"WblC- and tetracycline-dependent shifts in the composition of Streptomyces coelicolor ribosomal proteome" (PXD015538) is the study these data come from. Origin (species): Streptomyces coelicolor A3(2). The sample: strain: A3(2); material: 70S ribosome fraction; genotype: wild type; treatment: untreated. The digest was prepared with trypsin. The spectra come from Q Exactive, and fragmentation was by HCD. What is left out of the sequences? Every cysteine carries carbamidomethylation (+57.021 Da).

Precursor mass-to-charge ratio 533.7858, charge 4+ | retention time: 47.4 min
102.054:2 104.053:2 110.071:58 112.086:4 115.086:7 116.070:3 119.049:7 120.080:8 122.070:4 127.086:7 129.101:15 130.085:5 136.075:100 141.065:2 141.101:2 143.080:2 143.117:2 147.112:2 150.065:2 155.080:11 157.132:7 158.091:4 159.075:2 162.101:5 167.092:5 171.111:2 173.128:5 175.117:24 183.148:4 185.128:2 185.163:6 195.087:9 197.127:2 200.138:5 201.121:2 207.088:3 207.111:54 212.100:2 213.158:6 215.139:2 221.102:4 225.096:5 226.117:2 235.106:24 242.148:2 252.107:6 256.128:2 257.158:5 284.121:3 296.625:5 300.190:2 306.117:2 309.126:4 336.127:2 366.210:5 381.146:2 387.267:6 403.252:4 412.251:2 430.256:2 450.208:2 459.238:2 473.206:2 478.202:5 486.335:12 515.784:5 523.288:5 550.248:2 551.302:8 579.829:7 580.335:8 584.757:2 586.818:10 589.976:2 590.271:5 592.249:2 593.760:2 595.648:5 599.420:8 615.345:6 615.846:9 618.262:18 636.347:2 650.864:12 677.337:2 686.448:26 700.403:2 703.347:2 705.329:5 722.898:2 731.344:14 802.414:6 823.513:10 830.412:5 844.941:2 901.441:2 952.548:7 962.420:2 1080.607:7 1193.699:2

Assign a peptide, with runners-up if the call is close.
{"AYIPGEGHNLQEHSIVLVR": "99%"}

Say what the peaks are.
immonium E 102.054
immonium H 110.071
immonium R-NH3 112.086
PG-CO internal 127.086
immonium Y 136.075
PG internal 155.080
y(1)-NH3+ 158.091
GH-CO internal 167.092
SI-CO internal 173.128
y(1)+ 175.117
IV-CO internal 185.163
GH internal 195.087
SI internal 201.121
HS-H2O internal 207.088
a(2)+ 207.111
IV internal 213.158
HS internal 225.096
b(2)+ 235.106
LQ internal 242.148
HN internal 252.107
y(2)-NH3+ 257.158
PGE internal 284.121
SIV internal 300.190
GHN internal 309.126
GEGH internal 381.146
y(3)+ 387.267
y(7)-H2O++ 403.252
PGEGH internal 478.202
y(4)+ 486.335
y(16)+++ 595.648
y(5)+ 599.420
y(6)+ 686.448
y(12)++ 722.898
y(7)+ 823.513
y(8)+ 952.548
y(9)+ 1080.607
y(10)+ 1193.699

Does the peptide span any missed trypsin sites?
There are none.

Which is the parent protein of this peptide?
Small ribosomal subunit protein uS12 (rpsL, P0A4A3), residues 65 to 83.

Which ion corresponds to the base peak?
For m/z 136.075, the assignment is immonium Y: the immonium ion of tyrosine.

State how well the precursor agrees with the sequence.
Error in ppm: -1.6 (calculated m/z 533.7866).